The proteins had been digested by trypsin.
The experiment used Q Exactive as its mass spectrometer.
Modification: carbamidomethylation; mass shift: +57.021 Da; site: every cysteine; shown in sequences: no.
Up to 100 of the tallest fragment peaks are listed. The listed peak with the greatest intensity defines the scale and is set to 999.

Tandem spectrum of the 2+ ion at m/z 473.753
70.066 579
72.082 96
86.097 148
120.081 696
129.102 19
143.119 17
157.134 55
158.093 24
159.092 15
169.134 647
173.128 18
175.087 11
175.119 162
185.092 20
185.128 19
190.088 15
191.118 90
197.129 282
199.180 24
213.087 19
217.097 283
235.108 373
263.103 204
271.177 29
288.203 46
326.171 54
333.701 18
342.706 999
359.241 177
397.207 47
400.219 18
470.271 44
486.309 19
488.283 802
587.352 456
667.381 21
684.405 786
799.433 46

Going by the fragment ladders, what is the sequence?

The 2+ precursor at m/z 473.753 corresponds to a neutral mass of 945.491 Da.

For the y series, read from the C-terminus and start from water plus a proton (19.018):
y1 175.119: +156.101 = R
y2 288.203: +113.084 = L/I
y3 359.241: +71.038 = A
y4 488.283: +129.042 = E
y5 587.352: +99.069 = V
y6 684.405: +97.053 = P
y7 799.433: +115.028 = D
From the final y ion to the full peptide (MH+): 147.07 = F

The matching sequence is FDPVEALR, which has a calculated mass of 945.492 Da. The masses do not tell L from I, so that choice is not read from the ladders.

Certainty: 0.99
Assignments: 175.119 is y1 | 288.203 is y2 | 359.241 is y3 | 488.283 is y4 | 587.352 is y5 | 684.405 is y6 | 342.706 is y6++ | 799.433 is y7 | 400.219 is y7++ | 263.103 is b2 | 158.093 is y1-NH3 | 271.177 is y2-NH3 | 470.271 is y4-H2O | 667.381 is y6-NH3 | 333.701 is y6-H2O++ | 235.108 is a2 | 157.134 is AL-CO internal | 169.134 is PV-CO internal | 185.092 is DP-CO internal | 185.128 is AL internal | 197.129 is PV internal | 213.087 is DP internal | 326.171 is PVE internal | 397.207 is PVEA internal | 70.066 is immonium P | 72.082 is immonium V | 86.097 is immonium L/I | 120.081 is immonium F